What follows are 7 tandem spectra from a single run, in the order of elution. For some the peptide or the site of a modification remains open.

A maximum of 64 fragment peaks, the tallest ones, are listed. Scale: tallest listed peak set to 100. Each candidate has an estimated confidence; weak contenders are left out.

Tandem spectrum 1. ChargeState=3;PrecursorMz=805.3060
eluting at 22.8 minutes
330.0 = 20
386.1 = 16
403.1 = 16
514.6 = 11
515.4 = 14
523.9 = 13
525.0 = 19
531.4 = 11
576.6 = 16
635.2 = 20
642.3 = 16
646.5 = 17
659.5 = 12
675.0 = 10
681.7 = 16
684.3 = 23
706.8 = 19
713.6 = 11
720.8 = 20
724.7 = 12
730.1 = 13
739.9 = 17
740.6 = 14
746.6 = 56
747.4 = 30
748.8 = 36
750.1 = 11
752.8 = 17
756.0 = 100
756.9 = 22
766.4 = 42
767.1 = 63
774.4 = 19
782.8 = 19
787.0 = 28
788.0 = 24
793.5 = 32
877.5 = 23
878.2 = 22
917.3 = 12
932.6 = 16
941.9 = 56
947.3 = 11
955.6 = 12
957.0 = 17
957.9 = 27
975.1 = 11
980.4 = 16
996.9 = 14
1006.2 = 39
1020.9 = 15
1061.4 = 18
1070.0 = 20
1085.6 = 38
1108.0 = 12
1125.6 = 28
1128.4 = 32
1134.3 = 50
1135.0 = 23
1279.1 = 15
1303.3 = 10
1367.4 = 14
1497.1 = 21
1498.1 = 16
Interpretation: S(+79.97)AS(+79.97)NGSKTDTEEEEEQQQQK at M+1 (less likely, 35%) / SAS(+79.97)NGS(+79.97)KTDTEEEEEQQQQK at M+1 (less likely, 15%) / SAS(+79.97)NGSKTDT(+79.97)EEEEEQQQQK at M+1 (less likely, 10%) / S(+79.97)ASNGS(+79.97)KTDTEEEEEQQQQK at M+1 (less likely, 10%)
Assigned peaks, assuming the first:
330.0 = 20 (?)
386.1 = 16 (?)
403.1 = 16 (y3)
514.6 = 11 (?)
515.4 = 14 (?)
523.9 = 13 (y8²⁺)
525.0 = 19 (?)
531.4 = 11 (y4)
576.6 = 16 (?)
635.2 = 20 (b12-H3PO4²⁺)
642.3 = 16 (y5-NH3)
646.5 = 17 (?)
659.5 = 12 (y5)
675.0 = 10 (?)
681.7 = 16 (?)
684.3 = 23 (b12²⁺)
706.8 = 19 (?)
713.6 = 11 (?)
720.8 = 20 (?)
724.7 = 12 (?)
730.1 = 13 (?)
739.9 = 17 (b13-H2O²⁺)
740.6 = 14 (?)
746.6 = 56 (?)
747.4 = 30 (?)
748.8 = 36 (b13²⁺)
750.1 = 11 (?)
752.8 = 17 (?)
756.0 = 100 (?)
756.9 = 22 (?)
766.4 = 42 (?)
767.1 = 63 (?)
774.4 = 19 (?)
782.8 = 19 (?)
787.0 = 28 (?)
788.0 = 24 (?)
793.5 = 32 (?)
877.5 = 23 (?)
878.2 = 22 (b15²⁺)
917.3 = 12 (y7)
932.6 = 16 (?)
941.9 = 56 (b16²⁺)
947.3 = 11 (y16²⁺)
955.6 = 12 (?)
957.0 = 17 (b17-H3PO4²⁺)
957.9 = 27 (?)
975.1 = 11 (?)
980.4 = 16 (?)
996.9 = 14 (b17-H2O²⁺)
1006.2 = 39 (b17²⁺)
1020.9 = 15 (b18-H3PO4²⁺)
1061.4 = 18 (?)
1070.0 = 20 (b18²⁺)
1085.6 = 38 (?)
1108.0 = 12 (?)
1125.6 = 28 (?)
1128.4 = 32 (?)
1134.3 = 50 (b19²⁺)
1135.0 = 23 (?)
1279.1 = 15 (?)
1303.3 = 10 (?)
1367.4 = 14 (b12)
1497.1 = 21 (?)
1498.1 = 16 (?)

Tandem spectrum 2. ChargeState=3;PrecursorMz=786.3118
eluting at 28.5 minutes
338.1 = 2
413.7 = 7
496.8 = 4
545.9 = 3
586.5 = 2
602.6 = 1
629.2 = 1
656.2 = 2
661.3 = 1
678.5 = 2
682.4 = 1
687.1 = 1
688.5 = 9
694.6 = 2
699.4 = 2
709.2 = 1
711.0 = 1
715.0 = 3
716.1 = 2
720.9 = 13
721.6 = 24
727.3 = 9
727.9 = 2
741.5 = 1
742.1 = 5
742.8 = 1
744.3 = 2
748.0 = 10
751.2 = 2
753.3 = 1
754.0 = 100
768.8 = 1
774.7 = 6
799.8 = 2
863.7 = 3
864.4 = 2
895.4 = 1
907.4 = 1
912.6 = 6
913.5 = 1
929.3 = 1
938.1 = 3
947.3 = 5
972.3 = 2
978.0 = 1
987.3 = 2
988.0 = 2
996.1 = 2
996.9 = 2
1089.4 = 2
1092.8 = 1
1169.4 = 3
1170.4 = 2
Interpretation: GAS(+79.97)AS(+79.97)PQGRQS(+79.97)PS(+79.97)PSTRPIR (highly likely, 85%)
Assigned peaks:
338.1 = 2 (?)
413.7 = 7 (y7²⁺)
496.8 = 4 (y9-H3PO4²⁺)
545.9 = 3 (y9²⁺)
586.5 = 2 (?)
602.6 = 1 (?)
629.2 = 1 (?)
656.2 = 2 (?)
661.3 = 1 (?)
678.5 = 2 (?)
682.4 = 1 (?)
687.1 = 1 (?)
688.5 = 9 (?)
694.6 = 2 (?)
699.4 = 2 (?)
709.2 = 1 (?)
711.0 = 1 (?)
715.0 = 3 (?)
716.1 = 2 (?)
720.9 = 13 (?)
721.6 = 24 (?)
727.3 = 9 (?)
727.9 = 2 (?)
741.5 = 1 (?)
742.1 = 5 (b7-NH3)
742.8 = 1 (?)
744.3 = 2 (?)
748.0 = 10 (?)
751.2 = 2 (?)
753.3 = 1 (?)
754.0 = 100 (p-H3PO4³⁺)
768.8 = 1 (?)
774.7 = 6 (?)
799.8 = 2 (?)
863.7 = 3 (?)
864.4 = 2 (?)
895.4 = 1 (?)
907.4 = 1 (?)
912.6 = 6 (y15²⁺)
913.5 = 1 (?)
929.3 = 1 (?)
938.1 = 3 (b17-H3PO4²⁺)
947.3 = 5 (y16-H3PO4²⁺)
972.3 = 2 (b9)
978.0 = 1 (?)
987.3 = 2 (?)
988.0 = 2 (?)
996.1 = 2 (?)
996.9 = 2 (?)
1089.4 = 2 (?)
1092.8 = 1 (?)
1169.4 = 3 (b11-H3PO4)
1170.4 = 2 (b11-H3PO4 13C)

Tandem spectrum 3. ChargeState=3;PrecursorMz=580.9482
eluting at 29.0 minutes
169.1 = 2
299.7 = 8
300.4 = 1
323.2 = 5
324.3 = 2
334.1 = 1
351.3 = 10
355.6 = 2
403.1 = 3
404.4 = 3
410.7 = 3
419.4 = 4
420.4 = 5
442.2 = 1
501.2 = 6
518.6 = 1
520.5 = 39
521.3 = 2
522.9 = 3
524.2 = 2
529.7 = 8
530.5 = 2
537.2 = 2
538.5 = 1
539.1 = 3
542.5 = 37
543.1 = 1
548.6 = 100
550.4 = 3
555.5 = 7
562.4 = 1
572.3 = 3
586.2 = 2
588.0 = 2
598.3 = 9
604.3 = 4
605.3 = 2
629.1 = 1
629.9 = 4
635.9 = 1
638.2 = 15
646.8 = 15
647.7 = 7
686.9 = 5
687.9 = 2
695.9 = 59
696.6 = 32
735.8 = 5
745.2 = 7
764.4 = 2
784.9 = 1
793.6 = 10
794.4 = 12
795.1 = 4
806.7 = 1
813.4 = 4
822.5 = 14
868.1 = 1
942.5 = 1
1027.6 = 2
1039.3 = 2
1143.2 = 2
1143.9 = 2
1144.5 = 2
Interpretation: PGPVPSS(+79.97)PSQEPPTKR (about even, 60%) / PGPVPS(+79.97)SPSQEPPTKR (less likely, 35%)
Assigned peaks, assuming the first:
169.1 = 2 (?)
299.7 = 8 (y5²⁺)
300.4 = 1 (?)
323.2 = 5 (a4)
324.3 = 2 (?)
334.1 = 1 (?)
351.3 = 10 (b4 or b8-H3PO4²⁺)
355.6 = 2 (?)
403.1 = 3 (?)
404.4 = 3 (y3)
410.7 = 3 (?)
419.4 = 4 (?)
420.4 = 5 (?)
442.2 = 1 (?)
501.2 = 6 (y4)
518.6 = 1 (?)
520.5 = 39 (y9²⁺)
521.3 = 2 (?)
522.9 = 3 (?)
524.2 = 2 (?)
529.7 = 8 (y14³⁺)
530.5 = 2 (?)
537.2 = 2 (?)
538.5 = 1 (?)
539.1 = 3 (?)
542.5 = 37 (?)
543.1 = 1 (?)
548.6 = 100 (p-H3PO4³⁺)
550.4 = 3 (?)
555.5 = 7 (?)
562.4 = 1 (?)
572.3 = 3 (?)
586.2 = 2 (?)
588.0 = 2 (?)
598.3 = 9 (y5)
604.3 = 4 (?)
605.3 = 2 (?)
629.1 = 1 (?)
629.9 = 4 (?)
635.9 = 1 (?)
638.2 = 15 (y11-H2O²⁺)
646.8 = 15 (y12-H3PO4²⁺)
647.7 = 7 (?)
686.9 = 5 (y12-H2O²⁺)
687.9 = 2 (?)
695.9 = 59 (y12²⁺)
696.6 = 32 (?)
735.8 = 5 (?)
745.2 = 7 (?)
764.4 = 2 (?)
784.9 = 1 (?)
793.6 = 10 (?)
794.4 = 12 (y14²⁺)
795.1 = 4 (?)
806.7 = 1 (?)
813.4 = 4 (y15-H2O²⁺)
822.5 = 14 (y15²⁺)
868.1 = 1 (?)
942.5 = 1 (y8)
1027.6 = 2 (?)
1039.3 = 2 (y9)
1143.2 = 2 (?)
1143.9 = 2 (?)
1144.5 = 2 (?)

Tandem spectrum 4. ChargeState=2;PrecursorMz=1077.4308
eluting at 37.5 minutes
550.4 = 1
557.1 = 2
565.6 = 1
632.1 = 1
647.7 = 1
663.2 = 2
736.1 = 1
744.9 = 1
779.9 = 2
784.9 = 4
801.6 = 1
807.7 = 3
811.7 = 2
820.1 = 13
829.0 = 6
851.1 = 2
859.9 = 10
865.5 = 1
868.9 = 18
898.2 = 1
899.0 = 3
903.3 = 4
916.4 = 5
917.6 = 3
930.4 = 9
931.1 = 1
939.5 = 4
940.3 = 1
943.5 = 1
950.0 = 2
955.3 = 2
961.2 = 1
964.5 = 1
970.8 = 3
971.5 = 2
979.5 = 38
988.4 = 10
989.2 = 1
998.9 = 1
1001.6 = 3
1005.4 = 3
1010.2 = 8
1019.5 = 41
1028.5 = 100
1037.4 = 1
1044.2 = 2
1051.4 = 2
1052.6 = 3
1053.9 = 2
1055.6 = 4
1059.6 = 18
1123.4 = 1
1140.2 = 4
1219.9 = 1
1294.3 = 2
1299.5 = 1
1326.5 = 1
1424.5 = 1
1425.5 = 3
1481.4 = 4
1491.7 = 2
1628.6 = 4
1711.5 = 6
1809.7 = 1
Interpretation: unassigned

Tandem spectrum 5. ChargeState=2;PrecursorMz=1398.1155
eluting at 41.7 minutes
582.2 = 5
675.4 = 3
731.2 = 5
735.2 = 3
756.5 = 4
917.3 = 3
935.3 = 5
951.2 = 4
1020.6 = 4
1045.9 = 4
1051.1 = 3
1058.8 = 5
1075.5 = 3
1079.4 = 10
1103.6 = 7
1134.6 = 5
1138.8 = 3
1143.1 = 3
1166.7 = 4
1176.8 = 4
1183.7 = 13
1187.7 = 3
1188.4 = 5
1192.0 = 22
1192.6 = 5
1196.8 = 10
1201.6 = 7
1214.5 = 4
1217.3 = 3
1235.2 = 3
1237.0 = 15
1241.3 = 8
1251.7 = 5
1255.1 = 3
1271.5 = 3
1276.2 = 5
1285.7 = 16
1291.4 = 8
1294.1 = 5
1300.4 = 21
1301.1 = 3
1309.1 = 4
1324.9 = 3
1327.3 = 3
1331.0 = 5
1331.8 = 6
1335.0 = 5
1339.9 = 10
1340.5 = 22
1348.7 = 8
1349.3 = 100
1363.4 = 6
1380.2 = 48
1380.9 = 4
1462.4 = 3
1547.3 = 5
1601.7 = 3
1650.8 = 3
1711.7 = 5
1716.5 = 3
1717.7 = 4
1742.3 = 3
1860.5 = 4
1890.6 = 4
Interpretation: KPPAPPS(+79.97)PVQSQS(+79.97)PSTNWS(+79.97)PAVPAK (more likely than not, 70%)
Assigned peaks:
582.2 = 5 (y6)
675.4 = 3 (?)
731.2 = 5 (?)
735.2 = 3 (?)
756.5 = 4 (?)
917.3 = 3 (y8-H2O)
935.3 = 5 (y8)
951.2 = 4 (?)
1020.6 = 4 (?)
1045.9 = 4 (?)
1051.1 = 3 (?)
1058.8 = 5 (?)
1075.5 = 3 (?)
1079.4 = 10 (b10)
1103.6 = 7 (?)
1134.6 = 5 (?)
1138.8 = 3 (?)
1143.1 = 3 (?)
1166.7 = 4 (?)
1176.8 = 4 (?)
1183.7 = 13 (?)
1187.7 = 3 (?)
1188.4 = 5 (?)
1192.0 = 22 (b22-H3PO4²⁺ or b21²⁺)
1192.6 = 5 (?)
1196.8 = 10 (?)
1201.6 = 7 (y21²⁺)
1214.5 = 4 (?)
1217.3 = 3 (?)
1235.2 = 3 (?)
1237.0 = 15 (y22²⁺ or y23-H3PO4²⁺)
1241.3 = 8 (?)
1251.7 = 5 (?)
1255.1 = 3 (?)
1271.5 = 3 (?)
1276.2 = 5 (?)
1285.7 = 16 (y23²⁺)
1291.4 = 8 (?)
1294.1 = 5 (?)
1300.4 = 21 (?)
1301.1 = 3 (?)
1309.1 = 4 (?)
1324.9 = 3 (?)
1327.3 = 3 (?)
1331.0 = 5 (?)
1331.8 = 6 (?)
1335.0 = 5 (?)
1339.9 = 10 (?)
1340.5 = 22 (?)
1348.7 = 8 (?)
1349.3 = 100 (p-H3PO4²⁺)
1363.4 = 6 (b13-H3PO4)
1380.2 = 48 (?)
1380.9 = 4 (?)
1462.4 = 3 (?)
1547.3 = 5 (?)
1601.7 = 3 (?)
1650.8 = 3 (?)
1711.7 = 5 (?)
1716.5 = 3 (y15)
1717.7 = 4 (?)
1742.3 = 3 (?)
1860.5 = 4 (b17)
1890.6 = 4 (?)

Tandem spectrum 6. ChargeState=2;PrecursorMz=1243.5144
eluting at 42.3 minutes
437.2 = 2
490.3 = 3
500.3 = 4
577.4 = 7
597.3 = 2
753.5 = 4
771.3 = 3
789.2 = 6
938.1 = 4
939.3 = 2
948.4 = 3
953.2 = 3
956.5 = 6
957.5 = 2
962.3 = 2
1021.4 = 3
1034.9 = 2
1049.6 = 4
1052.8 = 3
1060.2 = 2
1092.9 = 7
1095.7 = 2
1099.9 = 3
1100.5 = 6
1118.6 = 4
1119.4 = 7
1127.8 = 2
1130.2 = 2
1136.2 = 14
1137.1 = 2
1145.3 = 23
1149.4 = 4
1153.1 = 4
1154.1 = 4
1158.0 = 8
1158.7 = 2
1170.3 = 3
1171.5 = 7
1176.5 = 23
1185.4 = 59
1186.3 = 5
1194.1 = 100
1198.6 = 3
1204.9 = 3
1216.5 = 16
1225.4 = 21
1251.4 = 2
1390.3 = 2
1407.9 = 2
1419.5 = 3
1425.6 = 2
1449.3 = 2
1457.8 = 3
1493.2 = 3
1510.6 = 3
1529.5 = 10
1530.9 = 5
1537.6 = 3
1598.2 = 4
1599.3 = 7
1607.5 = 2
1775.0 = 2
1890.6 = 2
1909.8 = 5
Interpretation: GLPNGPAHAFSS(+79.97)PSES(+79.97)PDSTVDR at M+1 (highly likely, 85%)
Assigned peaks:
437.2 = 2 (?)
490.3 = 3 (y4)
500.3 = 4 (?)
577.4 = 7 (y5)
597.3 = 2 (?)
753.5 = 4 (?)
771.3 = 3 (y7-H2O)
789.2 = 6 (y7)
938.1 = 4 (?)
939.3 = 2 (?)
948.4 = 3 (?)
953.2 = 3 (?)
956.5 = 6 (y8)
957.5 = 2 (y8 13C)
962.3 = 2 (b10)
1021.4 = 3 (?)
1034.9 = 2 (?)
1049.6 = 4 (b11)
1052.8 = 3 (?)
1060.2 = 2 (?)
1092.9 = 7 (?)
1095.7 = 2 (?)
1099.9 = 3 (?)
1100.5 = 6 (?)
1118.6 = 4 (b12-H3PO4)
1119.4 = 7 (?)
1127.8 = 2 (?)
1130.2 = 2 (?)
1136.2 = 14 (?)
1137.1 = 2 (?)
1145.3 = 23 (?)
1149.4 = 4 (?)
1153.1 = 4 (?)
1154.1 = 4 (?)
1158.0 = 8 (y21²⁺)
1158.7 = 2 (?)
1170.3 = 3 (?)
1171.5 = 7 (y11-H3PO4)
1176.5 = 23 (?)
1185.4 = 59 (?)
1186.3 = 5 (?)
1194.1 = 100 (p-H3PO4²⁺)
1198.6 = 3 (b12-H2O)
1204.9 = 3 (?)
1216.5 = 16 (b12)
1225.4 = 21 (?)
1251.4 = 2 (y11-H2O)
1390.3 = 2 (?)
1407.9 = 2 (?)
1419.5 = 3 (y12-NH3)
1425.6 = 2 (y13-H3PO4)
1449.3 = 2 (?)
1457.8 = 3 (?)
1493.2 = 3 (?)
1510.6 = 3 (?)
1529.5 = 10 (b15)
1530.9 = 5 (?)
1537.6 = 3 (?)
1598.2 = 4 (?)
1599.3 = 7 (?)
1607.5 = 2 (?)
1775.0 = 2 (?)
1890.6 = 2 (?)
1909.8 = 5 (?)

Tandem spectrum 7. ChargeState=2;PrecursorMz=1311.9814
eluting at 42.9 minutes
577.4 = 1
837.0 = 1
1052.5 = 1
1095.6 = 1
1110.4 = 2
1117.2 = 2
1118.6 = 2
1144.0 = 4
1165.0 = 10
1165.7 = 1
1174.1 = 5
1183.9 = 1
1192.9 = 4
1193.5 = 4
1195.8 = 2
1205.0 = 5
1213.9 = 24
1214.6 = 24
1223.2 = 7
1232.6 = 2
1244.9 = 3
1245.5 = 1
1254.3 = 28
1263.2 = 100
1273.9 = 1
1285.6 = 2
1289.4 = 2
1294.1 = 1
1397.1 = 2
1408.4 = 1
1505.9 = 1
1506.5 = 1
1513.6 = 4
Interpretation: AS(+79.97)PALGSGHHDGS(+79.97)GDS(+79.97)LEMSSLDR (about even, 40%) / AS(+79.97)PALGSGHHDGS(+79.97)GDSLEMS(+79.97)SLDR (less likely, 20%) / AS(+79.97)PALGSGHHDGS(+79.97)GDSLEMSS(+79.97)LDR (less likely, 20%)
Assigned peaks, assuming the first:
577.4 = 1 (?)
837.0 = 1 (?)
1052.5 = 1 (?)
1095.6 = 1 (?)
1110.4 = 2 (b11)
1117.2 = 2 (?)
1118.6 = 2 (?)
1144.0 = 4 (y22-H3PO4²⁺)
1165.0 = 10 (?)
1165.7 = 1 (?)
1174.1 = 5 (?)
1183.9 = 1 (?)
1192.9 = 4 (y22²⁺)
1193.5 = 4 (?)
1195.8 = 2 (?)
1205.0 = 5 (?)
1213.9 = 24 (?)
1214.6 = 24 (y10-H2O)
1223.2 = 7 (?)
1232.6 = 2 (?)
1244.9 = 3 (?)
1245.5 = 1 (?)
1254.3 = 28 (?)
1263.2 = 100 (p-H3PO4²⁺)
1273.9 = 1 (?)
1285.6 = 2 (?)
1289.4 = 2 (y11)
1294.1 = 1 (?)
1397.1 = 2 (?)
1408.4 = 1 (b15-H3PO4)
1505.9 = 1 (?)
1506.5 = 1 (?)
1513.6 = 4 (y13)

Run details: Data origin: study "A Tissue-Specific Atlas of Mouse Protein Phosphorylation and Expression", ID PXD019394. The sample comes from Mus musculus. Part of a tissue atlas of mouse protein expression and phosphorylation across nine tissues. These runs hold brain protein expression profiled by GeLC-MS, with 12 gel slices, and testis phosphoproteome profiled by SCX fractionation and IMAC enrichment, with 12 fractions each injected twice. The sample: run type: fraction series; material: testis; extract: phosphopeptides, SCX-IMAC enrichment; fraction: 5. Cleaved with trypsin. Mass spectrometer LTQ Orbitrap, fragmentation CID. Fragment tolerance: 0.5 m/z.